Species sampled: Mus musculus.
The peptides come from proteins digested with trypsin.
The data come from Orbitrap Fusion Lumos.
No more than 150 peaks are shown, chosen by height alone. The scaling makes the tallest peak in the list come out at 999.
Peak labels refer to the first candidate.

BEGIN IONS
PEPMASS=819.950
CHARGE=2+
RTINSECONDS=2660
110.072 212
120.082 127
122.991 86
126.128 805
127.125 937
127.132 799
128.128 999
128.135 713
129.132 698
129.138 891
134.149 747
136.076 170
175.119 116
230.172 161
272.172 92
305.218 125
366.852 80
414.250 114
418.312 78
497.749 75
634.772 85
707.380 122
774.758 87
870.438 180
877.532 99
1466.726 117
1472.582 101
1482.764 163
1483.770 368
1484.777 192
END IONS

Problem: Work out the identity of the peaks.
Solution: 126.128: reporter, 127.125: reporter, 127.132: reporter, 128.128: reporter, 128.135: reporter, 129.132: reporter, 129.138: reporter, 134.149: reporter, 136.076: imm(Y), 175.119: y1, 272.172: y2, 305.218: intact tag, 414.250: y4, 707.380: b3, 870.438: b4

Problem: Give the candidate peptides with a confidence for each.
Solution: [TMTpro]-EC[Carbamidomethyl]IYILEAAPR
P(correct): 99%
Lower-ranked matches: none in contention

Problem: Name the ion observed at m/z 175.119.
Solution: m/z 175.119: y1, the last residue (R), charge 1+.

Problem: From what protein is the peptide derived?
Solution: Neuropilin and tolloid-like protein 2 (Neto2, Q8BNJ6), residues 71 to 81.